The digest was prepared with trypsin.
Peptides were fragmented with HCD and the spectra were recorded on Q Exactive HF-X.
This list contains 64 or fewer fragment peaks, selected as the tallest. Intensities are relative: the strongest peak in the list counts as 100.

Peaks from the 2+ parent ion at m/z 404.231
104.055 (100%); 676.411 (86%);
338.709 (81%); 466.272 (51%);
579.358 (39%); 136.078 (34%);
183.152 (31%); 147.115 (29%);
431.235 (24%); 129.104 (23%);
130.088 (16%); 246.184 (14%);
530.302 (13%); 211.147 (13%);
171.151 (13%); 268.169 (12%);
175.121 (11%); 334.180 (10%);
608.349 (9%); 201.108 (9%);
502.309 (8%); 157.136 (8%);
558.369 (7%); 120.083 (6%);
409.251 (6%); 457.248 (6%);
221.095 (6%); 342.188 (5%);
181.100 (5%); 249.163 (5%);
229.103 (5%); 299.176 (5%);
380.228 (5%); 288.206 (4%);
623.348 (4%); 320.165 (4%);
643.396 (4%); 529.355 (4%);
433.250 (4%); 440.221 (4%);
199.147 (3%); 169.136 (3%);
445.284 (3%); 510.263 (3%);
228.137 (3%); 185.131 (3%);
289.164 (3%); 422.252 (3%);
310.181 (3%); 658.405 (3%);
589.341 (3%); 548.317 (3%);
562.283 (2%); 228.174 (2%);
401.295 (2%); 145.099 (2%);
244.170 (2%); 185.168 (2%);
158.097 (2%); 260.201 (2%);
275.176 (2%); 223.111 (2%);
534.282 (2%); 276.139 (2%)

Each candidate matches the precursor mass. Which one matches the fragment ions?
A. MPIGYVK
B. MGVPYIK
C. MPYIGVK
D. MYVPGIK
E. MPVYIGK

MPIGYVK, candidate A. b and y ions matched: 9 for A, 4 for B, 6 for C, 4 for D and 5 for E.

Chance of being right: 99%
Matched peaks: [(104.055, "immonium M"), (676.411, "y6+"), (338.709, "y6++"), (466.272, "y4+"), (579.358, "y5+"), (136.078, "immonium Y"), (183.152, "int PI-CO"), (147.115, "y1+"), (431.235, "int PIGY"), (129.104, "y1-H2O+"), (130.088, "y1-NH3+"), (246.184, "y2+"), (530.302, "int PIGYV"), (211.147, "int PI"), (268.169, "int PIG"), (334.180, "int IGY"), (201.108, "a2+"), (409.251, "y3+"), (221.095, "int GY"), (342.188, "b3+"), (229.103, "b2+"), (320.165, "int GYV"), (433.250, "int IGYV"), (228.174, "y2-H2O+")]